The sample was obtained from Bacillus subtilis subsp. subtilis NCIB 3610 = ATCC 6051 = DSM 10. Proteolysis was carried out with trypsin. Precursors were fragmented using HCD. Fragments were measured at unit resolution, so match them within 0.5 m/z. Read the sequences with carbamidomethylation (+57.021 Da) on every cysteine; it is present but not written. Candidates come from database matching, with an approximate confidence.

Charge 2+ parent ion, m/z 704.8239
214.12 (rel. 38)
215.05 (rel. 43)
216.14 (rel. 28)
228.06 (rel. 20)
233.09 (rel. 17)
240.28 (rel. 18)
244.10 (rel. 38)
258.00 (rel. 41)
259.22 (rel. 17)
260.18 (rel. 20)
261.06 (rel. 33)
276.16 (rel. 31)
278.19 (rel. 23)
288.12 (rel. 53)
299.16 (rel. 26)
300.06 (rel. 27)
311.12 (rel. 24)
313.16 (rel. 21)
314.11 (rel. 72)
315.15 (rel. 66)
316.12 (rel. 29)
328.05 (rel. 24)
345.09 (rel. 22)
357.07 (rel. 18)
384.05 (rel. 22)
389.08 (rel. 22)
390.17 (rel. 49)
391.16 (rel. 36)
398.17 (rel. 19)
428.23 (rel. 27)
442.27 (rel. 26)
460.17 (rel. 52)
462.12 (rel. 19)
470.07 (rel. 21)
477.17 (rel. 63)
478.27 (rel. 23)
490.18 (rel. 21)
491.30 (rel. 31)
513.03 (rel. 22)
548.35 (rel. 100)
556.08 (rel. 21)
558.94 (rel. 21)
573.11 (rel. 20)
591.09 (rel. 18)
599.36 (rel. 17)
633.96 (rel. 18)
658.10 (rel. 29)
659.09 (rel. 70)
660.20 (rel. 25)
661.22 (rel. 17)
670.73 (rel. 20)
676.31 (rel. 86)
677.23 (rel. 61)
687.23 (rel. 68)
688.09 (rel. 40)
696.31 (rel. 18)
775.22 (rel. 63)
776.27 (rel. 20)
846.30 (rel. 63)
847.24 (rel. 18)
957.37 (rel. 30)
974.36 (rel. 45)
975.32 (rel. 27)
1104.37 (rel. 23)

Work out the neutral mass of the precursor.
M = (m/z − 1.00728) × 2 = 1407.633 Da.

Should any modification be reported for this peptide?
No, there is none to report.

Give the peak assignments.
y2+ = 276.16; y3+ = 390.17; y4+ = 477.17; y5+ = 548.35; y6+ = 676.31; y7+ = 775.22; y8+ = 846.30; y9+ = 974.36; y9-NH3+ = 957.37; b3-H2O+ = 288.12; a3+ = 278.19; y4+ 13C = 478.27; y7+ 13C = 776.27; y8+ 13C = 847.24; y9+ 13C = 975.32

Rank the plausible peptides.
SSMEQAVQASNEK
Conf.: 0.99

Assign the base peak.
At m/z 548.35: y5+, corresponding to the last 5 residues (ASNEK), charge 1+.

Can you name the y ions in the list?
y2, y3, y4, y5, y6, y7, y8 and y9.

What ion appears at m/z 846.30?
The ion y8+ gives the peak at m/z 846.30; it corresponds to the last 8 residues (AVQASNEK), charge 1+.

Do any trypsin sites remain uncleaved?
No site was missed.